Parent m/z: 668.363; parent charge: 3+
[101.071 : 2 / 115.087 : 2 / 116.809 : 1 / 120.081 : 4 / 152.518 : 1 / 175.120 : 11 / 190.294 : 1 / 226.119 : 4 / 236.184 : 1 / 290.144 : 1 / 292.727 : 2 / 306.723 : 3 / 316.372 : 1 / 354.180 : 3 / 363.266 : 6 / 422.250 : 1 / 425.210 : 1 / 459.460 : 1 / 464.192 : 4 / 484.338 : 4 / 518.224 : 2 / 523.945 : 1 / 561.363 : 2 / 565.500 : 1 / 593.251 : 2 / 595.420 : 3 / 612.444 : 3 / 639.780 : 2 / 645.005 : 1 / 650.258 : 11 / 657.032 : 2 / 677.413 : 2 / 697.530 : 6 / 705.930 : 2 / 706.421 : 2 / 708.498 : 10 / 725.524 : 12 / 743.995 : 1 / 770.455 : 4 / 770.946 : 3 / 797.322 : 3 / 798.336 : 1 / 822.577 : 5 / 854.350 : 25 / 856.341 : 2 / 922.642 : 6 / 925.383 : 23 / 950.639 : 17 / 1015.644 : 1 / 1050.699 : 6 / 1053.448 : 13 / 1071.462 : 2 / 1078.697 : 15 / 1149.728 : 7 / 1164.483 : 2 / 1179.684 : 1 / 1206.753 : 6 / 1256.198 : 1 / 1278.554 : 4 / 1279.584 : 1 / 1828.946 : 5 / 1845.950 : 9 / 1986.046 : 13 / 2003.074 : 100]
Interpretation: [TMT6plex]-RLLLPQQAGFGEC[Propionamide]DR
Confidence in the match: 99%
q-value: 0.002; From protein: Endonuclease domain-containing 1 protein (Endod1, Q8C522); Residues: 22-36; Organism: Mus musculus
Annotation:
p	2003.074
y7	854.350
y8	925.383
b6	950.639
b7	1078.697
y9	1053.448
b4	725.524
y1	175.120
y5	650.258
b4-NH3	708.498
b8	1149.728
a6	922.642
a7	1050.699
b9	1206.753
b4²⁺	363.266
a4	697.530
b14	1828.946
b5	822.577
internal-PQ	226.119
y11	1278.554
b12²⁺	770.455
y3	464.192
imm. F	120.081
y6	797.322
b3²⁺	306.723
b3	612.444
b3-NH3	595.420
internal-PQQ	354.180
b10²⁺	677.413
y10-NH3	1164.483
y11²⁺	639.780
b11²⁺	705.930
imm. Q	101.071
y9-H2O²⁺	518.224
y2	290.144

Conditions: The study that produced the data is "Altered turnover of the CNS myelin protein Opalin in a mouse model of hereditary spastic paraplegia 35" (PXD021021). This sample is of Mus musculus origin. Protease for the digest: trypsin. Instrument used: LTQ Orbitrap Velos. Note that fragments of known charge are reported as if singly charged.